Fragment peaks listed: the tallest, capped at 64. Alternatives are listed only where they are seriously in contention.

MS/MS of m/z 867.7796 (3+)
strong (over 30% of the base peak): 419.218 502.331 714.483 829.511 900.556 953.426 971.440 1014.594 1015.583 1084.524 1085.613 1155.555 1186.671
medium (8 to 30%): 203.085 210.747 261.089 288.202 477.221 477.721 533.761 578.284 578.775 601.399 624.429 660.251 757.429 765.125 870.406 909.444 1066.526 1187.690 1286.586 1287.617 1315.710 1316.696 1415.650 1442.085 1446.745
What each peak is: 288.202 [y2 +LR], 502.331 [y4 +TL], 601.399 [y5 +V], 714.483 [y6 +I], 829.511 [y7 +D], 900.556 [y8 +A], 1014.594 [y9 +N], 1085.613 [y10 +A], 1186.671 [y11 +T], 1315.710 [y12 +E], 1446.745 [y13 +M], 660.251 [b6], 870.406 [b8 +PL], 971.440 [b9 +T], 1084.524 [b10 +I], 1155.555 [b11 +A], 578.284 [b11++], 1286.586 [b12 +M], 1415.650 [b13 +E], 953.426 [b9-H2O], 477.221 [b9-H2O++], 1066.526 [b10-H2O], 533.761 [b10-H2O++], 203.085 [internal-AM], 261.089 [internal-ME], 477.721 [b9-H2O++ M+1]
Best match: DSEGRDPLTIAMETANADIVTLLR, probability 0.99
Monoisotopic mass: 2600.3116 Da; Share of listed intensity explained: 77%; Bonds covered: 15 of 23; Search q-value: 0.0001

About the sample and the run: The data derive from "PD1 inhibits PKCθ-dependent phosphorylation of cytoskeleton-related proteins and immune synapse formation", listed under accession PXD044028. Species of origin: Homo sapiens. Sample details: material: primary CD4 T cells; extract: anti-PKCθ immunoprecipitation. Digested with trypsin.